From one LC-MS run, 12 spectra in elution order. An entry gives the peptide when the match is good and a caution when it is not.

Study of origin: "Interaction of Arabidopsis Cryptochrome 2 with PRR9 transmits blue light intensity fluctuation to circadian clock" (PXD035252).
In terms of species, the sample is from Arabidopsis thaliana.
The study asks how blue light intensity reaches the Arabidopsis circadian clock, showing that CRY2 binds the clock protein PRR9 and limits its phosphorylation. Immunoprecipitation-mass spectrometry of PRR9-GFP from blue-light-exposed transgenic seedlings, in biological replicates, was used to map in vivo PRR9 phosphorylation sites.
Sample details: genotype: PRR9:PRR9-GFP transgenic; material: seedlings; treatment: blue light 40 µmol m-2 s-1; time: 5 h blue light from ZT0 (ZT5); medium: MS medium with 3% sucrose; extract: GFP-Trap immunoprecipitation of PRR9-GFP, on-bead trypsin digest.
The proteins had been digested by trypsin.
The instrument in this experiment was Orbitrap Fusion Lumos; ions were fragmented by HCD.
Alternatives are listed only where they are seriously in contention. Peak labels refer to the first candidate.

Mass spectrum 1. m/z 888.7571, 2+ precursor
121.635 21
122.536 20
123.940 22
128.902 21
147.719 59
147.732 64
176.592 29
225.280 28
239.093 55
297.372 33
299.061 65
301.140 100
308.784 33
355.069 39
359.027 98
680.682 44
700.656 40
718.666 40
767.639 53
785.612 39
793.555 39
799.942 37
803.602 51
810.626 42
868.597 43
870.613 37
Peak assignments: -
Plausible peptides: unknown

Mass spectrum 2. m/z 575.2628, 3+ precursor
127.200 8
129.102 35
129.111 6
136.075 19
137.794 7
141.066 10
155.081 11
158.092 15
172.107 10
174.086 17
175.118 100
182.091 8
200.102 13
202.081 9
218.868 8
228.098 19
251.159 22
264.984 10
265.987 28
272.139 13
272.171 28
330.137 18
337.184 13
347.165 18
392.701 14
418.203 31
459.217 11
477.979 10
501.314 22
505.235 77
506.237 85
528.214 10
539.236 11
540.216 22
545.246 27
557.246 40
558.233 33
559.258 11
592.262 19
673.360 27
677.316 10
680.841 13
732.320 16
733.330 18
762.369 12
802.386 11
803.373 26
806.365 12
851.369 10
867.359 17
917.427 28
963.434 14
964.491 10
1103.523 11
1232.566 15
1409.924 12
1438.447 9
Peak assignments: -
Plausible peptides: none found

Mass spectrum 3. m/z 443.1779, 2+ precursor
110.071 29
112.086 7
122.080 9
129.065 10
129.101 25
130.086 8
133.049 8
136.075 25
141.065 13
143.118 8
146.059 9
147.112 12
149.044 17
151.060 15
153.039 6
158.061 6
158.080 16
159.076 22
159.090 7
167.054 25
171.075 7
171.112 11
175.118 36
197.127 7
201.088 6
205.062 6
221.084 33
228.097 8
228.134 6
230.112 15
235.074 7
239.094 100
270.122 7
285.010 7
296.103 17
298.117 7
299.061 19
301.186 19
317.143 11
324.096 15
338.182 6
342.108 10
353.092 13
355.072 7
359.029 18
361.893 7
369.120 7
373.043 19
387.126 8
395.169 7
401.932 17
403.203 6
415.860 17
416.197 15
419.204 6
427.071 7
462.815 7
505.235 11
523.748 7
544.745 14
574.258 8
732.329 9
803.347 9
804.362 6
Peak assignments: -
Plausible peptides: none found

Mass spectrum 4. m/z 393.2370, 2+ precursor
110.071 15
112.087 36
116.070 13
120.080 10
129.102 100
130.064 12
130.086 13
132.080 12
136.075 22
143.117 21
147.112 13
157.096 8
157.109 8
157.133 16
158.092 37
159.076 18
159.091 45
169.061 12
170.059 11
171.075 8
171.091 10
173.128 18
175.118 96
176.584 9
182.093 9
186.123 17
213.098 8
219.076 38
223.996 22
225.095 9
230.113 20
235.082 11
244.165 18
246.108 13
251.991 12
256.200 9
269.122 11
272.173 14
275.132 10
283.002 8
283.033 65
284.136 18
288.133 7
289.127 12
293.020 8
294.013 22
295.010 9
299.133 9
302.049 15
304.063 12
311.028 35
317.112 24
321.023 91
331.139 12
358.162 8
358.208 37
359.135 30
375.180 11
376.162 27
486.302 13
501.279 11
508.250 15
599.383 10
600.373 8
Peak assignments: -
Plausible peptides: no confident match

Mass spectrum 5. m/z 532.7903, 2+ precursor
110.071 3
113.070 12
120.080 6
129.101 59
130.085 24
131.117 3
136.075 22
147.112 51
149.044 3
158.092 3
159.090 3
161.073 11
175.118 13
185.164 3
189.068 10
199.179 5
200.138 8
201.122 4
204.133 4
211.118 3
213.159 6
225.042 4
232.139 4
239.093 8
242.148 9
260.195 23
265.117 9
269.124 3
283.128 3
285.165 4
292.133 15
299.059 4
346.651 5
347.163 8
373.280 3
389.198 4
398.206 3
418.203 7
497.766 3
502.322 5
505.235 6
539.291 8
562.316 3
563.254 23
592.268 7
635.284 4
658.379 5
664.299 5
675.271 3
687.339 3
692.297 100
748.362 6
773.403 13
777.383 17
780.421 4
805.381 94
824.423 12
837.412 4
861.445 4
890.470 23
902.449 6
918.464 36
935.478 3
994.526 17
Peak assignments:
y1-H2O	129.101
y1-NH3	130.085
Y immonium	136.075
y1	147.112
y2	260.195
b2-NH3	269.124
b5++	346.651
y3	373.280
y4	502.322
b4	563.254
a5	664.299
b5-NH3	675.271
b5	692.297
a6	777.383
b6	805.381
a7	890.470
b7	918.464
Plausible peptides:
  ERYNELLK | moderate

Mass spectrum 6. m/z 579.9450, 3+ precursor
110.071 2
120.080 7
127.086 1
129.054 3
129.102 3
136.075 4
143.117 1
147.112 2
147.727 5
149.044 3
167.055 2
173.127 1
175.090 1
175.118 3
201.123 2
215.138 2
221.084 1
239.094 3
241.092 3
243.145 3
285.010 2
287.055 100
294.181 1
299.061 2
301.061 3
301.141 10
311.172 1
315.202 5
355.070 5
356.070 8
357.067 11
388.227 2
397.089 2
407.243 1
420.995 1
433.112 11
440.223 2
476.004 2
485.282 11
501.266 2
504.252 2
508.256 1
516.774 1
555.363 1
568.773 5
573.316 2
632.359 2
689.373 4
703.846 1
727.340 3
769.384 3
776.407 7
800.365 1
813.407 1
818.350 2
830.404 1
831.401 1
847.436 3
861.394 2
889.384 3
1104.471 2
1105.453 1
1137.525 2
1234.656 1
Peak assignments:
H immonium	110.071
F immonium	120.080
y1	175.118
y4++	243.145
y3	388.227
y4	485.282
y5	632.359
Plausible peptides:
  FLSDSSSSGTHFPVNR | low

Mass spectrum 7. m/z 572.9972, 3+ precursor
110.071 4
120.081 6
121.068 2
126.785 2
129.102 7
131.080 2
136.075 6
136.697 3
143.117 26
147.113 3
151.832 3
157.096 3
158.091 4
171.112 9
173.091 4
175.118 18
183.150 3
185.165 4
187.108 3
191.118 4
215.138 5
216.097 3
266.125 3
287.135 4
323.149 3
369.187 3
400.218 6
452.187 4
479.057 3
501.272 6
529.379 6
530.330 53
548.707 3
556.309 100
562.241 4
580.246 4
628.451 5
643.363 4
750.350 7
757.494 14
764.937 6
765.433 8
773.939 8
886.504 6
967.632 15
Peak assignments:
H immonium	110.071
a2	143.117
y1-NH3	158.091
b2	171.112
y1	175.118
ENAH internal	452.187
y4	529.379
y5	628.451
b7	750.350
y6	757.494
y13-H2O++	764.937
y13-NH3++	765.433
y13++	773.939
y8	967.632
Plausible peptides:
  AVENAHQPIEVILKR | high
PTMs: none; Elemental formula: C76H129N23O22; Calculated monoisotopic mass: 1715.9683 Da; Precursor mass error: +0.9 ppm; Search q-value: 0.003

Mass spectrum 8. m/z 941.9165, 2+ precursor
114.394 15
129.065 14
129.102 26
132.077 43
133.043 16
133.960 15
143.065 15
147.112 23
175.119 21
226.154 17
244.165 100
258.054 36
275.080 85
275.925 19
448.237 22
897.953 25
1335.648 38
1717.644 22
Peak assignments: -
Plausible peptides: unassigned

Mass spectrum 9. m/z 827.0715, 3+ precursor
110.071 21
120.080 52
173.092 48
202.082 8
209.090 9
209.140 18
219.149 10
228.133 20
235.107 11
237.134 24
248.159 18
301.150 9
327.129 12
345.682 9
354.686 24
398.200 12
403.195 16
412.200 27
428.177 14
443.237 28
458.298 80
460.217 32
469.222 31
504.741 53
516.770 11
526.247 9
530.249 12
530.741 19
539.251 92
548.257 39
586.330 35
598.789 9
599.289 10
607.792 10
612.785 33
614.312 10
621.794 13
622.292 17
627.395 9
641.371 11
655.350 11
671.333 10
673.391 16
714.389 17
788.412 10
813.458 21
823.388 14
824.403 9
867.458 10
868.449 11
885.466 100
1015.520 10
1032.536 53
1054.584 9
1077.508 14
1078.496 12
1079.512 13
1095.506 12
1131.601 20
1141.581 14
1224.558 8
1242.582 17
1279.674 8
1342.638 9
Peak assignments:
H immonium	110.071
F immonium	120.080
a2	209.140
b2	237.134
y2	248.159
PDN internal	327.129
PDNT internal	428.177
y8++	443.237
y4	458.298
y9++	516.770
y6	673.391
y7	788.412
y8-H2O	867.458
y8	885.466
y9	1032.536
y10	1131.601
Plausible peptides:
  HVSETMLMNASFVFPDNTPLTK | high
PTMs: none; Elemental formula: C110H171N27O34S2; Calculated monoisotopic mass: 2478.1923 Da; Precursor mass error: +0.1 ppm; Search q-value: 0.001

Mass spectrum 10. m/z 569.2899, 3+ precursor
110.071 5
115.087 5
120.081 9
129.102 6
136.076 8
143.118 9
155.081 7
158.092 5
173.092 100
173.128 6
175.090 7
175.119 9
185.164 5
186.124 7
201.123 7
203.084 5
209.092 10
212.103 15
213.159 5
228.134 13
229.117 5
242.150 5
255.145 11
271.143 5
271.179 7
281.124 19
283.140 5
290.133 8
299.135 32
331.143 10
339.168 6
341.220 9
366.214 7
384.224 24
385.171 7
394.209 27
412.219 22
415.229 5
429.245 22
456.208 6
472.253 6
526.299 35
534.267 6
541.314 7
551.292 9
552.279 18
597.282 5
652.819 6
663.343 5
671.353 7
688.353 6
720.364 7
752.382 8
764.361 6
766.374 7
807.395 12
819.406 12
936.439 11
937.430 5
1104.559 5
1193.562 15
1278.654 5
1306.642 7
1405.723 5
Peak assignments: -
Plausible peptides: no peptide assigned

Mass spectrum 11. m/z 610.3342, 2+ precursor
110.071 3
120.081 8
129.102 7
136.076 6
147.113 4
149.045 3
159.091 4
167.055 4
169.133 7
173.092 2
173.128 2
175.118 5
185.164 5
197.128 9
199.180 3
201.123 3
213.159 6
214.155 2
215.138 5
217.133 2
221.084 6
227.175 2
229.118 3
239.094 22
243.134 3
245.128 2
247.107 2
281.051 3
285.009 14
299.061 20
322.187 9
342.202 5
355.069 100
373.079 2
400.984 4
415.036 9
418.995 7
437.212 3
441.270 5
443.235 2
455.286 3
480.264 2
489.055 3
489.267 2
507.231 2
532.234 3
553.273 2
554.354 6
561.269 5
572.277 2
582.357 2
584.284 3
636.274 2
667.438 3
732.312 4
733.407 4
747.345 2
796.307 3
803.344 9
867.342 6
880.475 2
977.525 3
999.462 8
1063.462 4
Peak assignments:
F immonium	120.081
y1-H2O	129.102
y1	147.113
a2	215.138
b2	243.134
y9-H2O++	480.264
y9++	489.267
y7	733.407
y8	880.475
y9	977.525
Plausible peptides:
  EIPFTGILSDK | low

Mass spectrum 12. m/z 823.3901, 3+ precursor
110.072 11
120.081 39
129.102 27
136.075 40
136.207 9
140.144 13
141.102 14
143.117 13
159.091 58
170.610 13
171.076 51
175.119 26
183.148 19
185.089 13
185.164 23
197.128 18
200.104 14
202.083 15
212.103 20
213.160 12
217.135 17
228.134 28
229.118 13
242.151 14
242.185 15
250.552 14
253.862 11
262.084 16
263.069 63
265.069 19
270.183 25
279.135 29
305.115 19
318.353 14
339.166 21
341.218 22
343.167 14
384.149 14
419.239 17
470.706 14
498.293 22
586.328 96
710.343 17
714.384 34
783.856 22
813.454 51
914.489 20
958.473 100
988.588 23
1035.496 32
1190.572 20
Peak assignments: -
Plausible peptides: not identified